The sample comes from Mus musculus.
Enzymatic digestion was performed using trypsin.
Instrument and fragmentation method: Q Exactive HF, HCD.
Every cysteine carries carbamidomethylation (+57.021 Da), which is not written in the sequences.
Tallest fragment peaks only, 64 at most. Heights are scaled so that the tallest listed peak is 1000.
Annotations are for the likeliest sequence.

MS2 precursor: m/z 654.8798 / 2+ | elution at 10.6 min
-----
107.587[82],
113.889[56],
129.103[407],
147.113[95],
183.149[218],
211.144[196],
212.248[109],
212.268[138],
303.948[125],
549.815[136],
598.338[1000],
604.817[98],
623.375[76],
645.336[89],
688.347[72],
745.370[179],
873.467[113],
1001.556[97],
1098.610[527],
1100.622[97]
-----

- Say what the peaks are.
  147.113 y1; 688.347 y6; 745.370 y7; 873.467 y8; 1001.556 y9; 1098.610 y10; 549.815 y10 2+; 598.338 y11 2+; 211.144 b2; 129.103 y1-H2O; 183.149 a2

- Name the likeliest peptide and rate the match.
  IPPKKGPEVSEK
Conf.: 0.99

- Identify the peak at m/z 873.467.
  m/z 873.467 is due to y8, that is, the last 8 residues (KGPEVSEK), charge 1+.